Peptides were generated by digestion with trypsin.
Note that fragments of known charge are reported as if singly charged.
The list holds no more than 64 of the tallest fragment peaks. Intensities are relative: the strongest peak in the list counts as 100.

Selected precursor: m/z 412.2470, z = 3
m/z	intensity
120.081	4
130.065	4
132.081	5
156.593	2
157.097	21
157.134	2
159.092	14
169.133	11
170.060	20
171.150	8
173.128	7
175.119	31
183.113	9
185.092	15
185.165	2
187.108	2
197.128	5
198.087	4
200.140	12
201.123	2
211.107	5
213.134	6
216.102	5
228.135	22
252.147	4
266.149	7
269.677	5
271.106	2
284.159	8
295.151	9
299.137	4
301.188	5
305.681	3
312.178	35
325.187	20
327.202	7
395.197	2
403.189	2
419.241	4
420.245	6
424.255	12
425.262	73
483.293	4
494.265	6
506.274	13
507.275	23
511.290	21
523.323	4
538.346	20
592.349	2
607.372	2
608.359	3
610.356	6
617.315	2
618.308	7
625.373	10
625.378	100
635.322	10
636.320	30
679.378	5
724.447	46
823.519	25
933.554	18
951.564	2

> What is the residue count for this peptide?
11 residues long.

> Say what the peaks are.
156.593 is y2^2; 157.097 is a2; 169.133 is internal PV-CO; 173.128 is internal SI-CO; 175.119 is y1; 183.113 is internal SI-H2O; 185.092 is b2; 187.108 is internal VS; 197.128 is internal PV; 200.140 is internal VQ-CO; 201.123 is internal SI; 213.134 is y3^2; 228.135 is internal VQ; 266.149 is b3-H2O; 269.677 is y4^2; 284.159 is b3; 295.151 is y2-NH3; 312.178 is y2; 325.187 is internal PVQ; 327.202 is internal VQV; 395.197 is b4-NH3; 424.255 is internal PVQV; 425.262 is y3; 483.293 is a5; 494.265 is b5-NH3; 511.290 is b5; 523.323 is internal PVQVV; 538.346 is y4; 592.349 is b6-H2O; 607.372 is y5-H2O; 610.356 is b6; 625.378 is y5; 679.378 is b7-H2O; 724.447 is y6; 823.519 is y7; 933.554 is y8-H2O

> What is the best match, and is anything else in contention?
SPVQVVSIIHR, probability 0.99